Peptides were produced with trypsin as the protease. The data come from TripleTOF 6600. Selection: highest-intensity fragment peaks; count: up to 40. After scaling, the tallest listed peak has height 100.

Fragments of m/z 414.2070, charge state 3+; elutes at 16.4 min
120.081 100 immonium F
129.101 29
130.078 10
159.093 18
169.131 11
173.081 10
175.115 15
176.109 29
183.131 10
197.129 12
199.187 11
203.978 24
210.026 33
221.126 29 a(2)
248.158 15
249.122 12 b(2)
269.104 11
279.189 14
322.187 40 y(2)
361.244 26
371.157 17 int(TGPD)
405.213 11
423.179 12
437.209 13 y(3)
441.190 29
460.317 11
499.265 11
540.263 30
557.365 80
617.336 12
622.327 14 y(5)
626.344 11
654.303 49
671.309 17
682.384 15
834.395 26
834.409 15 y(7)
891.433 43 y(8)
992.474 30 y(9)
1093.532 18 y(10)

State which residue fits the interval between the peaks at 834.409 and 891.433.
The gap comes to 57.024. The residue that fits is glycine (G), residue mass 57.021.

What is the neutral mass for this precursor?
That works out to 1239.599 Da: (m/z − 1.00728) × 3.

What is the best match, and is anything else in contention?
FTTGPDGKDFR (confidence 90%)

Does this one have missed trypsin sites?
1 found, after K8.